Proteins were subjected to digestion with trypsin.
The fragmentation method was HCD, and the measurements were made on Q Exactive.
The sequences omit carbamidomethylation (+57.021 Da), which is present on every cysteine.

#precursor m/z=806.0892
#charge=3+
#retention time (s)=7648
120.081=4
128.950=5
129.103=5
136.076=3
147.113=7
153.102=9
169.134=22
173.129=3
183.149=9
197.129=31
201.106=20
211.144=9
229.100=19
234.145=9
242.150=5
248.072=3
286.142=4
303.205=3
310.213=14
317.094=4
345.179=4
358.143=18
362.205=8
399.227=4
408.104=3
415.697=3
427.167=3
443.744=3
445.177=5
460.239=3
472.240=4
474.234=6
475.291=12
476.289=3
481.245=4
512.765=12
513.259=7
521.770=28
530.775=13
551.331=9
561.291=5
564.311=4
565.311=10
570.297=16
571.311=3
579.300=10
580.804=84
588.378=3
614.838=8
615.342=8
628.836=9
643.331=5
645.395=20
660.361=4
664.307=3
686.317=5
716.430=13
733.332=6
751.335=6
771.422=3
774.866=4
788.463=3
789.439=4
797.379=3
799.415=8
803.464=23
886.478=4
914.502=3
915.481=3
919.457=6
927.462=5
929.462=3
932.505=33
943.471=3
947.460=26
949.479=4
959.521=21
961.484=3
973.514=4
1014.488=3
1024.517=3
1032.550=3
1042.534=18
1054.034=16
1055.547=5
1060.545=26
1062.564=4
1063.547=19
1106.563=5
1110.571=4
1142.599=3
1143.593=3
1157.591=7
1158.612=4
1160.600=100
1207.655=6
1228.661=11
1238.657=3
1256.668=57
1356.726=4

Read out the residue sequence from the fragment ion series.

The precursor has m/z 806.0892 and charge 3+, which gives a neutral mass of 2415.246 Da.

Series: y; read from: C-terminus; start: water plus a proton (19.018):
y1 147.113: +128.095 = K
y2 234.145: +87.032 = S
y3 362.205: +128.060 = Q
y4 475.291: +113.086 = L/I
y5 588.378: +113.087 = L/I
y6 645.395: +57.017 = G
y7 716.430: +71.035 = A
y8 803.464: +87.034 = S
y9 932.505: +129.041 = E
y10 1063.547: +131.042 = M
y11 1160.600: +97.053 = P
y13 1356.726: +196.126 = a gap (could be P + V, in either order)
From the last y ion up to MH+: 1059.53 = residues not identified by this step

b series (read from the N-terminus; start 1.007, a proton):
b2 197.129: +196.122 = a gap (could be P + V, in either order)
b3 310.213: +113.084 = L/I
b(n) 886.478: +576.265 = residues not identified by this step
b(n) 973.514: +87.036 = S
b(n) 1060.545: +87.031 = S
b(n) 1157.591: +97.046 = P
b(n) 1256.668: +99.077 = V

Sequence with mass gaps: <gap 196.122>L<gap 576.265>SSPVPMESAGLLQSK. I and L are not distinguished.

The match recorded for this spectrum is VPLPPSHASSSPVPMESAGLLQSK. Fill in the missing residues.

196.122 Da is VP, whose residues add up to 196.121.
576.265 Da is PPSHAS, whose residues add up to 576.266.
Calculated mass 2415.247 Da; observed 2415.246 Da.

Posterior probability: 0.99
Explained peaks:
ion	m/z
y1-H2O	129.103
y1	147.113
a2	169.134
int PL-CO	183.149
b2	197.129
int PM-CO	201.106
int PL	211.144
int PM	229.100
y2	234.145
int LQ	242.150
b3	310.213
y3-NH3	345.179
int PME	358.143
y3	362.205
b9²⁺	443.744
int PMES	445.177
y4	475.291
b11-H2O²⁺	521.770
b11²⁺	530.775
b12-H2O²⁺	570.297
b12²⁺	579.300
y11²⁺	580.804
y5	588.378
b13²⁺	628.836
y6	645.395
y7	716.430
y8	803.464
b9	886.478
y9-H2O	914.502
y9-NH3	915.481
y9	932.505
b10	973.514
a11	1032.550
b11-H2O	1042.534
y21²⁺	1054.034
b11	1060.545
y10	1063.547
y22²⁺	1110.571
y11-H2O	1142.599
y11-H2O 13C	1143.593
b12	1157.591
y11	1160.600
b13-H2O	1238.657
b13	1256.668
y13	1356.726